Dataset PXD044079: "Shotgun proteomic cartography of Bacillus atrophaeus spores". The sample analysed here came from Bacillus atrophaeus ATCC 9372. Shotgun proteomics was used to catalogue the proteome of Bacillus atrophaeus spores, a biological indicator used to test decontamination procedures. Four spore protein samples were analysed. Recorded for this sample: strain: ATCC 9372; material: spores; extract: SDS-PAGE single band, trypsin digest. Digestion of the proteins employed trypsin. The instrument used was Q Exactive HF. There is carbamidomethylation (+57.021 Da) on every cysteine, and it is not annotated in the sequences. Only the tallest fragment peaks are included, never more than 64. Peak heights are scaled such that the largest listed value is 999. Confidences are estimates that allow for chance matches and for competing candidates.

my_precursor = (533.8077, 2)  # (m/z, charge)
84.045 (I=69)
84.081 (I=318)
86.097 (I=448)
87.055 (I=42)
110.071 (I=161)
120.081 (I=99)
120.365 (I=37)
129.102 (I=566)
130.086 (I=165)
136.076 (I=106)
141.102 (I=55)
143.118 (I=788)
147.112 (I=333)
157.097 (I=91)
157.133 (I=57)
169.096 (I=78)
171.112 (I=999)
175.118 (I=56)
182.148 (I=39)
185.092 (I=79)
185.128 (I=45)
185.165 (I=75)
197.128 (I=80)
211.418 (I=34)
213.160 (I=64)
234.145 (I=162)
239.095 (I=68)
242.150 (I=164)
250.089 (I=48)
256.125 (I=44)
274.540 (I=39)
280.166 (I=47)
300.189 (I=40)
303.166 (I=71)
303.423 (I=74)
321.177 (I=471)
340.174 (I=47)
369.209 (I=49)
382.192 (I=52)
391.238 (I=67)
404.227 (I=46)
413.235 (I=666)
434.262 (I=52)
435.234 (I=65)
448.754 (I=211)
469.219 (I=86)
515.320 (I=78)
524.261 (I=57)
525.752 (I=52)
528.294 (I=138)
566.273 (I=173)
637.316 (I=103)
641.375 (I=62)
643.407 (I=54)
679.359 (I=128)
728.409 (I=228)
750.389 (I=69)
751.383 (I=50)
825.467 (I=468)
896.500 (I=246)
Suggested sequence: AVAPSIHMIK
Estimated probability: 99%
PTMs: none; Chemical formula: C48H83N13O12S; Explained intensity: 74%; Backbone bonds with an ion: 7 of 9; Precursor neutral mass: 1065.601 Da; Residues whose order the peaks leave open: A1-V2, M8-I9
Identified fragments:
84.081 immonium K-NH3
86.097 immonium L/I
110.071 immonium H
129.102 y(1)-H2O
130.086 y(1)-NH3
141.102 int AP-CO
143.118 a(2)
147.112 y(1)
157.097 int PS-CO
169.096 int AP
171.112 b(2)
185.092 int PS
242.150 b(3)
369.209 int APSI
382.192 int IHM
391.238 y(3)
404.227 y(7)-H2O^2
413.235 y(7)^2
435.234 int PSIH
448.754 y(8)^2
469.219 int SIHM
528.294 y(4)
566.273 int PSIHM
641.375 y(5)
679.359 int PSIHMI
728.409 y(6)
825.467 y(7)
896.500 y(8)